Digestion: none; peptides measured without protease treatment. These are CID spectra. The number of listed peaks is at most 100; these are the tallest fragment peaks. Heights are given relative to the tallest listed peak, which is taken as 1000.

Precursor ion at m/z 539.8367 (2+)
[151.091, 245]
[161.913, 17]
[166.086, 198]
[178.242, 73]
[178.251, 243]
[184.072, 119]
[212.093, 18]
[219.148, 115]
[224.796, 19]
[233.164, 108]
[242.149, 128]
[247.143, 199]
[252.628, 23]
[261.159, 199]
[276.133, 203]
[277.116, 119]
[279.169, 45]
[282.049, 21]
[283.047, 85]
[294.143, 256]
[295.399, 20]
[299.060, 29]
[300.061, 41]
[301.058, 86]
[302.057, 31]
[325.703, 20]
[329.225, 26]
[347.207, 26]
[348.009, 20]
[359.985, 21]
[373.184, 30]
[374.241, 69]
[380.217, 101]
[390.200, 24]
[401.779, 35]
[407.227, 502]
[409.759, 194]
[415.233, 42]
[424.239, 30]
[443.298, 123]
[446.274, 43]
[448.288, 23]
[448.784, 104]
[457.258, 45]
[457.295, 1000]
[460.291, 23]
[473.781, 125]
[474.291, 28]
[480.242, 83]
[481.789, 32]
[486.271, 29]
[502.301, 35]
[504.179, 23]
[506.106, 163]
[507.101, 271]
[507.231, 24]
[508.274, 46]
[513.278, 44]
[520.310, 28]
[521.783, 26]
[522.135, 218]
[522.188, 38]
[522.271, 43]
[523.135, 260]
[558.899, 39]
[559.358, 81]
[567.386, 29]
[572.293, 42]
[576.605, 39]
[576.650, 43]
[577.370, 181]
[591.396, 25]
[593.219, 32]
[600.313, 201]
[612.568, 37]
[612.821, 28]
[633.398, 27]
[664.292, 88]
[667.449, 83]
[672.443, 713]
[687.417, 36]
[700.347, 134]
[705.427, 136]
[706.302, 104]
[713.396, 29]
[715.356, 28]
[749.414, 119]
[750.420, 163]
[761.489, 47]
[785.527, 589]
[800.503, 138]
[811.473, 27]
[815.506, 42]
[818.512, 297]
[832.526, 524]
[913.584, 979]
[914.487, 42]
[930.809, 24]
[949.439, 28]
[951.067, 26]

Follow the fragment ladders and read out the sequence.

Precursor m/z 539.8367 at 2+ works out to 1077.659 Da neutral mass.

y ladder as read from the C-terminus, with water plus a proton (19.018) as the base:
y1 166.086: +147.068 = F
y2 294.143: +128.057 = Q
y3 407.227: +113.084 = L/I
y4 520.310: +113.083 = L/I
y5 633.398: +113.088 = L/I
y6 761.489: +128.091 = K
y7 832.526: +71.037 = A
Mass difference, last y ion to MH+: 246.14 = a gap (could be F + V, in either order)

Series: b; read from: N-terminus; start: a proton (1.007):
b2 247.143: +246.136 = a gap (could be F + V, in either order)
b4 446.274: +199.131 = a gap (could be A + K, in either order)
b5 559.358: +113.084 = L/I
b6 672.443: +113.085 = L/I
b7 785.527: +113.084 = L/I
b8 913.584: +128.057 = Q
The whole peptide (MH+ - H2O) lies 147.07 above the last b ion, matching F

Together the steps give [gap 246.136]AKLLLQF, with each open stretch written as its mass. Any L could be I.

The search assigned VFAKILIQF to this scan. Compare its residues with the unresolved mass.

246.136 Da is VF, whose residues add up to 246.137.
Total: 1077.659 Da calculated, 1077.659 Da from the precursor.

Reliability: almost certain, 99%
Labelled peaks: 166.086: y1; 294.143: y2; 407.227: y3; 520.310: y4; 633.398: y5; 761.489: y6; 832.526: y7; 247.143: b2; 446.274: b4; 559.358: b5; 672.443: b6; 785.527: b7; 913.584: b8; 457.295: b8++; 276.133: y2-H2O; 277.116: y2-NH3; 390.200: y3-NH3; 815.506: y7-NH3; 481.789: y8-NH3++; 448.288: b8-H2O++; 448.784: b8-NH3++; 219.148: a2; 242.149: IQ internal; 347.207: FAK internal; 460.291: FAKI internal
Probable co-eluting peptide: LFIQGKLLF, 2+, precursor 539.84. Ions: 261.159: b2; 279.169: y2; 374.241: b3; 502.301: b4; 577.370: y5; 687.417: b6; 705.427: y6; 800.503: b7; 818.512: y7